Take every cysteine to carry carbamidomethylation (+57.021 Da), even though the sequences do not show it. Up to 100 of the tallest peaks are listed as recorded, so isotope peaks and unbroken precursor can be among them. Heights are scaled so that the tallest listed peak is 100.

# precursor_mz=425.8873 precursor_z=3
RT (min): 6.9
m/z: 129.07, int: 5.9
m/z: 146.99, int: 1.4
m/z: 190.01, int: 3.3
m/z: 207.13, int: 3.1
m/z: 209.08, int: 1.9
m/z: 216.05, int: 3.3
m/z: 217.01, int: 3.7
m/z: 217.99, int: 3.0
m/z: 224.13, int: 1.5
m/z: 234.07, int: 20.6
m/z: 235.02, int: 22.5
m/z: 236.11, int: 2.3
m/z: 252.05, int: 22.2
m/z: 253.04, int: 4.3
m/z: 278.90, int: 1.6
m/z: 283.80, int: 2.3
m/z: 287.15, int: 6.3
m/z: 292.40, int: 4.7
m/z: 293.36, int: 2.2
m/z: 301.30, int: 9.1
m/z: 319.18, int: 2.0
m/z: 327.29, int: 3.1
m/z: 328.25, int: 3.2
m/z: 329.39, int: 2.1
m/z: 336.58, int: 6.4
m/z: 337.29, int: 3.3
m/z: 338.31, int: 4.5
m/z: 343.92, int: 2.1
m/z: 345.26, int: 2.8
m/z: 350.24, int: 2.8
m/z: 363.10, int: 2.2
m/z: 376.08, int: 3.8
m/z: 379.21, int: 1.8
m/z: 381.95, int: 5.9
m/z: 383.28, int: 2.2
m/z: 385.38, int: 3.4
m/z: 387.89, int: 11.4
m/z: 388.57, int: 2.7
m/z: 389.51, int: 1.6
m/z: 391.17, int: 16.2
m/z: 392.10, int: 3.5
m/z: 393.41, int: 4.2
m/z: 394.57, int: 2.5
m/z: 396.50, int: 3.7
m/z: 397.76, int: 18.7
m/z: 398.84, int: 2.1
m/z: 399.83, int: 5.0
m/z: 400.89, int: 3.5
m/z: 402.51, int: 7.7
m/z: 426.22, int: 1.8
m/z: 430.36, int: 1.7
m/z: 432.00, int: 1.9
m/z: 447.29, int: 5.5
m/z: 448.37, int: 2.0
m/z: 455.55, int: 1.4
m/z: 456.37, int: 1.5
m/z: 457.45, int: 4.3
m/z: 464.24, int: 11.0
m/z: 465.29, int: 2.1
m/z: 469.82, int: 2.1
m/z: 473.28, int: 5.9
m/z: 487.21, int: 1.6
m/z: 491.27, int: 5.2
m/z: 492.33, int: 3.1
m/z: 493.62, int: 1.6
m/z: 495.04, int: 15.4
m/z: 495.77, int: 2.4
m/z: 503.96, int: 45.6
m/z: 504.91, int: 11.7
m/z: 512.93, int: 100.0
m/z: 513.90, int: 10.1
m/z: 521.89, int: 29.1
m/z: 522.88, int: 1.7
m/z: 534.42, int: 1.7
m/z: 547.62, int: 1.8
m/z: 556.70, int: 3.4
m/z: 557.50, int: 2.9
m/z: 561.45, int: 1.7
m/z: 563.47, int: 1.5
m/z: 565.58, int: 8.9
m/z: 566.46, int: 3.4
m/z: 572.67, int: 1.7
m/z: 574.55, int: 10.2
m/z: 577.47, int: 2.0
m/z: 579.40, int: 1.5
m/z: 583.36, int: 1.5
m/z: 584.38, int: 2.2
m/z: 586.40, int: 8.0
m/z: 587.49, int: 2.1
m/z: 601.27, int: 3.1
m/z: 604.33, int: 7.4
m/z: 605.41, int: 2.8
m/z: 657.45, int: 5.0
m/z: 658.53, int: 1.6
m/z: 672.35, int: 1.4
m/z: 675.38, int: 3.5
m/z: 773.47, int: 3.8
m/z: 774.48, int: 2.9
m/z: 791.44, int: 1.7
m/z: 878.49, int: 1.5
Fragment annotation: 234.07 (y2); 363.10 (y3); 491.27 (y4); 604.33 (y5); 675.38 (y6); 512.93 (y9++); 387.89 (y10+++); 252.05 (b2); 601.27 (b5); 301.30 (b5++); 521.89 (b9++); 565.58 (b10++); 473.28 (y4-H2O); 397.76 (y7-H2O++); 503.96 (y9-H2O++); 235.02 (b2-NH3); 464.24 (b4 or y8++); 605.41 (y5 13C)
Hits:
1) NHPN(deam)HALKESK (0.90)
PTMs: deamidation on N4; Molecular formula: C54H86N18O18; Explained intensity: 53%; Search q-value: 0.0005

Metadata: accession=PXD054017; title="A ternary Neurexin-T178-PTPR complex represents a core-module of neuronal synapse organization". Species in the dataset: Mus musculus and Rattus norvegicus. The sample: material: brain membrane fraction; treatment: affinity purification with anti-NRX1-3; method: Orbitrap Elite, CID top10. Digestion was done with trypsin. Precursor fragmentation: CID. The fragment scans are low resolution (about ±0.5 m/z).